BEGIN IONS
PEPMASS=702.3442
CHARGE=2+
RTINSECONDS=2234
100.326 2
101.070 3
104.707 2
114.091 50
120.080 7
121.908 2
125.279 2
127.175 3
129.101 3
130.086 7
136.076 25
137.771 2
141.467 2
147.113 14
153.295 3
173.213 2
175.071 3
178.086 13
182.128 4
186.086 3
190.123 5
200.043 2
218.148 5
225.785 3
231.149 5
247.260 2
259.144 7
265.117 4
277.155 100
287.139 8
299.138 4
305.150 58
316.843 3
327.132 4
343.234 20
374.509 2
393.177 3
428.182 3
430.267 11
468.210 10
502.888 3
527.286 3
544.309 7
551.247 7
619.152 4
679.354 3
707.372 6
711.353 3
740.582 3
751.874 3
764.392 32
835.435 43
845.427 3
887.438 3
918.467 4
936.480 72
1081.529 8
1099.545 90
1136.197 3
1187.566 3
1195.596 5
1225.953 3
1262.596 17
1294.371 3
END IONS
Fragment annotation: 147.113 = y1 +K; 343.234 = y3 +PV; 430.267 = y4 +S; 544.309 = y5 +N; 707.372 = y6 +Y; 764.392 = y7 +G; 835.435 = y8 +A; 936.480 = y9 +T; 1099.545 = y10 +Y; 1262.596 = y11 +Y; 305.150 = b2 +[Acetyl]-VY; 468.210 = b3 +Y; 129.101 = y1-H2O; 130.086 = y1-NH3; 527.286 = y5-NH3; 918.467 = y9-H2O; 1081.529 = y10-H2O; 287.139 = b2-H2O; 551.247 = b4-H2O; 114.091 = a1; 277.155 = a2; 265.117 = int YT; 299.138 = int YY-CO; 327.132 = int YY; 393.177 = int YTAG; 428.182 = int YYT; 136.076 = immonium Y
Potential peptides:
- [Acetyl]-VYYTAGYNSPVK, probability 99%
Modified residues: acetylation on the N-terminus
Elemental formula: C66H94N14O20
From protein: Heme-binding protein 2 (HEBP2, Q9Y5Z4)
Taxon: Homo sapiens

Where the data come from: Derived from Homo sapiens. Cleavage enzyme: trypsin. Fragmented using HCD.